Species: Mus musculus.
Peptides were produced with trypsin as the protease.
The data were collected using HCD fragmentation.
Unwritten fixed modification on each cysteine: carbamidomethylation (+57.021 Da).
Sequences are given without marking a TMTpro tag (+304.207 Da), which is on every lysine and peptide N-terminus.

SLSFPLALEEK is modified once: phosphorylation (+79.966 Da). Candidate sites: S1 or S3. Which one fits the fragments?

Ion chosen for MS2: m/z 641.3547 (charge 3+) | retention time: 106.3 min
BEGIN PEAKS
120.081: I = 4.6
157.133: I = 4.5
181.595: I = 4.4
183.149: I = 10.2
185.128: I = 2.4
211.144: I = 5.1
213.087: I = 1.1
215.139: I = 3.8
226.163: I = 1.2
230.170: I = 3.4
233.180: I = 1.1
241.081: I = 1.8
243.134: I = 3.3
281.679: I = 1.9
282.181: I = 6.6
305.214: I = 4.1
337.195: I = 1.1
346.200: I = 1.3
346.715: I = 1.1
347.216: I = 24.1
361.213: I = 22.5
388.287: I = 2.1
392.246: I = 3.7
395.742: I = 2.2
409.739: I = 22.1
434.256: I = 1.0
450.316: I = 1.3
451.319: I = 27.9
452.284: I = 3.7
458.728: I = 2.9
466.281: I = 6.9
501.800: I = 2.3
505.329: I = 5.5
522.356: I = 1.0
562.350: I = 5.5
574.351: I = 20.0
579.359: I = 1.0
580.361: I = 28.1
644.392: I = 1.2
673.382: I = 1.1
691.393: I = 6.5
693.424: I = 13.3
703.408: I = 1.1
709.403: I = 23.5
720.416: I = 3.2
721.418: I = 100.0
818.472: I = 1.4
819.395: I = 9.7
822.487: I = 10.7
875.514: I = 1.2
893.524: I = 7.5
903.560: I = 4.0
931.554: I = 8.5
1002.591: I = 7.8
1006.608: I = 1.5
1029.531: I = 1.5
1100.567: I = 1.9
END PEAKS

Site: S3. Peptide: SLS(ph)FPLALEEK. The ions b(1) at 392.246 and b(2) at 505.329 fit S3 and not S1.

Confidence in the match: 99%
Peak identities:
ion	m/z
y(1)	451.319
y(1)++	226.163
y(2)	580.361
y(3)	709.403
y(4)	822.487
y(5)	893.524
y(6)	1006.608
b(1)	392.246
b(2)	505.329
b(4)	819.395
b(6)	1029.531
b(7)	1100.567
y(2)-H2O	562.350
y(2)-H2O++	281.679
y(3)-H2O	691.393
y(3)-H2O++	346.200
y(5)-H2O	875.514
b(3)-H3PO4	574.351
b(4)-H3PO4	721.418
b(5)-H3PO4	818.472
b(6)-H3PO4	931.554
b(7)-H3PO4	1002.591
internal LA-CO	157.133
internal PL-CO	183.149
internal LA	185.128
internal PL	211.144
internal LE-CO	215.139
internal LE	243.134
internal PLA	282.181
imm(F)	120.081
tag ion	305.214